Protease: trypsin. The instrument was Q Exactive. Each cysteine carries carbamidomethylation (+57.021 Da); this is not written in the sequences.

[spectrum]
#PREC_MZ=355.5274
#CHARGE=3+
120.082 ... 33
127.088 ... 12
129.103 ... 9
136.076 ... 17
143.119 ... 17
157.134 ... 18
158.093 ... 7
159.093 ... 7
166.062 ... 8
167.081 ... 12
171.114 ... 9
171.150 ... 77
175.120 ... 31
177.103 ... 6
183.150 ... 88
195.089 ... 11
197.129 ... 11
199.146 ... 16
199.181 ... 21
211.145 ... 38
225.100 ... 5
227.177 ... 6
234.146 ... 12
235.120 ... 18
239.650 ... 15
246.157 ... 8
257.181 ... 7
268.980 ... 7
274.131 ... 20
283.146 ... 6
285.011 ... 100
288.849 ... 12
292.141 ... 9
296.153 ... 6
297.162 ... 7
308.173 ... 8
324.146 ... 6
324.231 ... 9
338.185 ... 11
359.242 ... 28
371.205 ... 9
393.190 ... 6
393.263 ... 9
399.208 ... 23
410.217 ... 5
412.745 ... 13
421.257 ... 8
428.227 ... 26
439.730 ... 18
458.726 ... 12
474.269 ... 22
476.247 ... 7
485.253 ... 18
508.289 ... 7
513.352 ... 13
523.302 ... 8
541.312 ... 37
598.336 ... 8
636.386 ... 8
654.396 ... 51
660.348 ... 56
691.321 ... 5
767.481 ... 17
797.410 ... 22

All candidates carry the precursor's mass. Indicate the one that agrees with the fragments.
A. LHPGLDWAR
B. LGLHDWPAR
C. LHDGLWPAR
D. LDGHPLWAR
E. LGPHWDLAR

LGPHWDLAR (E).

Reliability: very high, 99%
Fragment assignments: 660.348 [y5], 175.120 [y1], 359.242 [y3], 399.208 [y6^2], 474.269 [y4], 797.410 [y6], 143.119 [a2], 292.141 [internal GPH], 171.114 [b2], 246.157 [y2], 158.093 [y1-NH3], 476.247 [y8^2], 159.093 [W immonium], 410.217 [b7^2]